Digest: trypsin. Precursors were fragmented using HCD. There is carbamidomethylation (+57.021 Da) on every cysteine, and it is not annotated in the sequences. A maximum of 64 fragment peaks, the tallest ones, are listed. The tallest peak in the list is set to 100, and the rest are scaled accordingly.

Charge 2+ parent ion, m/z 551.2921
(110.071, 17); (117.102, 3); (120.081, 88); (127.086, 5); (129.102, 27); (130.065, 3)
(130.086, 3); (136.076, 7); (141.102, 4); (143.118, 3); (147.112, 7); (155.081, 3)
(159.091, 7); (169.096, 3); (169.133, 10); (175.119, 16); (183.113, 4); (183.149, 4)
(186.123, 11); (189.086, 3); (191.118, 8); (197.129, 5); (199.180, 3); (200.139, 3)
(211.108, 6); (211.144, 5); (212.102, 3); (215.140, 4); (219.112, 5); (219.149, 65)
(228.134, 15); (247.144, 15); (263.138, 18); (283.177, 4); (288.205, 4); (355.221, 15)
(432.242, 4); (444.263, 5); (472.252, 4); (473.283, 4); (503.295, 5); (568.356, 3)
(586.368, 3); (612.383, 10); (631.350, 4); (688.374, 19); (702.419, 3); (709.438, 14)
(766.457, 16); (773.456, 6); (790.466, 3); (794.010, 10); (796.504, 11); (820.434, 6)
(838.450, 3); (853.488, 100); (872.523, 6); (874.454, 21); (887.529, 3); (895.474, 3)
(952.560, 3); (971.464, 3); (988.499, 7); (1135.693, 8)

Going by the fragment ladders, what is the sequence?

The precursor has m/z 551.2921 and charge 2+, which gives a neutral mass of 1100.570 Da.

y ladder, starting at 19.018 for water plus a proton, read from the C-terminus:
y1 175.119: +156.101 = R
y2 288.205: +113.086 = L/I
y4 503.295: +215.090 = perhaps N + T, or Q + S (order unknown)
y5 631.350: +128.055 = Q
y6 688.374: +57.024 = G
y7 874.454: +186.080 = W
y8 988.499: +114.045 = N
Delta (MH+ - last y): 113.08 = L/I

Sequence with mass gaps: LNWGQ[gap 215.090]LR. Each L may be isoleucine.

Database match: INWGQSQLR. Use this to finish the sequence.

- SQ: calculated 215.091, observed 215.090
Total: 1100.573 Da calculated, 1100.570 Da from the precursor.

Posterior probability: 0.99
Assignments: 159.09 [imm(W)]; 175.12 [y1]; 200.14 [a2]; 211.11 [b2-NH3]; 228.13 [b2]; 288.21 [y2]; 503.30 [y4]; 631.35 [y5]; 688.37 [y6]; 874.45 [y7]; 971.46 [y8-NH3]; 988.50 [y8]
Further peaks fit a co-eluting peptide: FVSGPPQVIR, 2+, precursor 550.31. Ions: 247.14 [b2]; 612.38 [y5]; 709.44 [y6]; 766.46 [y7]; 853.49 [y8]; 952.56 [y9]